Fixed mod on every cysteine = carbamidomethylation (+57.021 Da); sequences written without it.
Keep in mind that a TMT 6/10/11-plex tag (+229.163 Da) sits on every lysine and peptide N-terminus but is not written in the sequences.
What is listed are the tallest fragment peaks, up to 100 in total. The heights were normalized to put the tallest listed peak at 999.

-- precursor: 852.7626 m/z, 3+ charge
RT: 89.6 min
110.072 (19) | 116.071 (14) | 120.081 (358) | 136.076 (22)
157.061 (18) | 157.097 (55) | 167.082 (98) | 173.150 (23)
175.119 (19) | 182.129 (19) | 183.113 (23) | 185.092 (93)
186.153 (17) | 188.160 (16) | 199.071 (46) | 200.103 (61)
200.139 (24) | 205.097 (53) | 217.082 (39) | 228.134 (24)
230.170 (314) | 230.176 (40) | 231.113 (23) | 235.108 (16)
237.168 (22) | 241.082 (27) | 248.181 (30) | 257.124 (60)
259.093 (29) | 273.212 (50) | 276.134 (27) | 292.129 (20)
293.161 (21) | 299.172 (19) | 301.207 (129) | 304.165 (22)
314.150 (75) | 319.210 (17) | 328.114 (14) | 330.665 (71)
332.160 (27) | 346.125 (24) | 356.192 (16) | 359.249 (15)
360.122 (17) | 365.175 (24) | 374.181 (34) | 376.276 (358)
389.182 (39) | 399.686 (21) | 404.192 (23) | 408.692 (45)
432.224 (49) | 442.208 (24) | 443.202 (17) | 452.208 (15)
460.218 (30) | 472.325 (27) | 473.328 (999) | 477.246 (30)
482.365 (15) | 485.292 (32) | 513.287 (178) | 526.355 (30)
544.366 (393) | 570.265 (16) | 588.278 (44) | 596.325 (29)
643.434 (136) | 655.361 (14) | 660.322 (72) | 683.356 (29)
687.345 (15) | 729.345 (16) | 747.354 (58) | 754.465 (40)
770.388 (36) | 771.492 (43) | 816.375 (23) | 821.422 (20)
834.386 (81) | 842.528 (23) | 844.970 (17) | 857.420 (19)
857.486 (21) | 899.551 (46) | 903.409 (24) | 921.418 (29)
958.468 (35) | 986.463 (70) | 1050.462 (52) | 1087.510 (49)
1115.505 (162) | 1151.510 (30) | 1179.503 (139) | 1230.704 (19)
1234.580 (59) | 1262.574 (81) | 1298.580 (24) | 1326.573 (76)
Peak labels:
376.276	y1
473.328	y2
237.168	y2++
544.366	y3
643.434	y4
771.492	y5
842.528	y6
899.551	y7
1230.704	y10
301.207	b1
513.287	b3
660.322	b4
747.354	b5
834.386	b6
921.418	b7
1050.462	b8
1179.503	b9
1326.573	b10
359.249	y1-NH3
526.355	y3-H2O
754.465	y5-NH3
596.325	b4-CH4SO
683.356	b5-CH4SO
729.345	b5-H2O
770.388	b6-CH4SO
816.375	b6-H2O
857.420	b7-CH4SO
903.409	b7-H2O
986.463	b8-CH4SO
1115.505	b9-CH4SO
1262.574	b10-CH4SO
273.212	a1
485.292	a3
1151.510	a9
1298.580	a10
157.097	internal PS-CO
167.082	internal PS-H2O
185.092	internal PS
199.071	internal SE-H2O
200.103	internal AQ
200.139	internal QV-CO
205.097	internal FG
217.082	internal SE
228.134	internal QV
235.108	internal SF
241.082	internal EE-H2O
257.124	internal GAQ
259.093	internal EE
276.134	internal FGA
292.129	internal SFG
299.172	internal AQV
314.150	internal FPS-H2O
328.114	internal SEE-H2O
332.160	internal FPS
346.125	internal SEE
356.192	internal GAQV
360.122	internal PDM(ox)
389.182	internal PSFG
404.192	internal FGAQ
460.218	internal PSFGA
588.278	internal PSFGAQ
120.081	imm(F)
230.170	whole tag
Possible sequences: {"APDM(ox)SSSEEFPSFGAQVAPK": 0.99}
Molecular formula: C107[13C]8H176N24[15N]2O37S
Calculated mass: 2555.2620 Da
Mass error: +1.6 ppm
Bonds covered: 16 of 19
Precursor neutral mass: 2555.266 Da
Residues whose order the peaks leave open: P2-D3, P11-F13

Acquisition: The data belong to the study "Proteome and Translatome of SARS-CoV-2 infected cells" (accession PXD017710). The sample under study is from Homo sapiens. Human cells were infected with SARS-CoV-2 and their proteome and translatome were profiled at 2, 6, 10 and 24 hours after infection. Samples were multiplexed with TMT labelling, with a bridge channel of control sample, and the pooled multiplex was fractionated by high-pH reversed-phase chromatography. The digest was prepared with trypsin. The fragmentation method was HCD, and the measurements were made on Q Exactive HF.